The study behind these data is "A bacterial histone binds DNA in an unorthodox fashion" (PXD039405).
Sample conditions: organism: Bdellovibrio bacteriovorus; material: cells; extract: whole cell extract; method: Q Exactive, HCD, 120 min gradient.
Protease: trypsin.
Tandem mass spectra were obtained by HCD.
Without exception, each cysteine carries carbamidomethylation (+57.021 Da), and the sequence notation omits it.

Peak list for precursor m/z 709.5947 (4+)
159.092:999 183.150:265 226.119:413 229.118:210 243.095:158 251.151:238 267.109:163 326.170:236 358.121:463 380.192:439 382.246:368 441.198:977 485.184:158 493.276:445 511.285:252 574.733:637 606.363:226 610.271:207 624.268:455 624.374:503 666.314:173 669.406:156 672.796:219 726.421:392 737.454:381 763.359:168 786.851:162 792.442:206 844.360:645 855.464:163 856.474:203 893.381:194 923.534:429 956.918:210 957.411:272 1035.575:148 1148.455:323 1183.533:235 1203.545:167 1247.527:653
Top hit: AEM(ox)HPWAGHDVPIDDPQWLLEHLL
Certainty: very likely, 90%
Other possibilities: -
PTMs: oxidation on M3 | Explained intensity: 77% | Bond coverage: 11 of 23 | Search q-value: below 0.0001 | Observed mass: 2834.350 Da | Residues whose order the peaks leave open: A1-H4, P5-D10, I13-D14, P16-Q17, H22-L24
Assignments: 382.246 (y3), 511.285 (y4), 624.374 (y5), 737.454 (y6), 923.534 (y7), 485.184 (b4), 243.095 (b4(2+)), 1148.455 (b10), 574.733 (b10(2+)), 1247.527 (b11), 624.268 (b11(2+)), 672.796 (b12(2+)), 786.851 (b14(2+)), 844.360 (b15(2+)), 956.918 (b17(2+)), 493.276 (y4-H2O), 606.363 (y5-H2O), 1183.533 (b11-CH4SO), 226.119 (internal-PQ), 229.118 (internal-ID), 251.151 (internal-HL), 267.109 (internal-EH), 326.170 (internal-PID), 380.192 (internal-LEH), 441.198 (internal-PIDD), 666.314 (internal-PIDDPQ), 159.092 (immonium W)